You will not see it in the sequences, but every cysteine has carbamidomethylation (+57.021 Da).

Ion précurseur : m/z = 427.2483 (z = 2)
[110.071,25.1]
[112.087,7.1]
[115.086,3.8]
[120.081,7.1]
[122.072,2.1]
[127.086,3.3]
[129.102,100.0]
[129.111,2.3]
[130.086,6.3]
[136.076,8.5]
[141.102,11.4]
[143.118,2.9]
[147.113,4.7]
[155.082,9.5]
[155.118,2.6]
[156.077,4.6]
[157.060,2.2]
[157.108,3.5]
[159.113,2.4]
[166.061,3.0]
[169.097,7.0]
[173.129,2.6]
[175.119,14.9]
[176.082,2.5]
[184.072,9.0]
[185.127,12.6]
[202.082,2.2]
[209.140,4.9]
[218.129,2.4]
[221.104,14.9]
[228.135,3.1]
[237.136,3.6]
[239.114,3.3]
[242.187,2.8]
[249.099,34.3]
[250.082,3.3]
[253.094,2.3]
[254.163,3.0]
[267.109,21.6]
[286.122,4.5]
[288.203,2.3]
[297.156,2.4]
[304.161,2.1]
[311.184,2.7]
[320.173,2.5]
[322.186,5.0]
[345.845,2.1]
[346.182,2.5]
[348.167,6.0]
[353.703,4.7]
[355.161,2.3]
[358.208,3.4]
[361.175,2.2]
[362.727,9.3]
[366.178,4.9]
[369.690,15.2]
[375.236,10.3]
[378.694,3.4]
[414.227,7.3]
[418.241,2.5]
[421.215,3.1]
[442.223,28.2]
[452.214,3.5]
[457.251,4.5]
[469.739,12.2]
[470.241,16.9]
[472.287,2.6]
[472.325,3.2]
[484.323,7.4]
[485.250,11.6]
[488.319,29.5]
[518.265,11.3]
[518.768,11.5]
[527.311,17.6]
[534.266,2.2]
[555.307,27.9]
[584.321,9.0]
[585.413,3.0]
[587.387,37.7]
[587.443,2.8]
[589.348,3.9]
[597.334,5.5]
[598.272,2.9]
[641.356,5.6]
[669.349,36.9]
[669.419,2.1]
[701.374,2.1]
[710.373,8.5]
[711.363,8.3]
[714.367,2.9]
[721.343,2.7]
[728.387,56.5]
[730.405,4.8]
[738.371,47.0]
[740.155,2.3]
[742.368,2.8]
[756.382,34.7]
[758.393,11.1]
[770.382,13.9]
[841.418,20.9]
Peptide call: EHVLSLR
Est. probability: 0.99
Modifications: none; Chemical formula: C37H64N12O11; Monoisotopic mass: 852.4818 Da; Mass error: +0.3 ppm; Share of listed intensity explained: 22%; Cleavages seen: 6 of 6; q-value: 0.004
Peak identities: {"y1": 175.12, "y2": 288.20, "y3": 375.24, "y4": 488.32, "y5": 587.39, "y6(2+)": 362.73, "b2": 267.11, "b3": 366.18, "y1-H2O": 157.11, "y3-NH3": 358.21, "b2-H2O": 249.10, "b3-H2O": 348.17, "a2": 239.11, "parent-H2O(2+)": 418.24, "immonium H": 110.07, "immonium R-NH3": 112.09}

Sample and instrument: Digest: trypsin. Which instrument and fragmentation? Orbitrap Exploris 480 and HCD.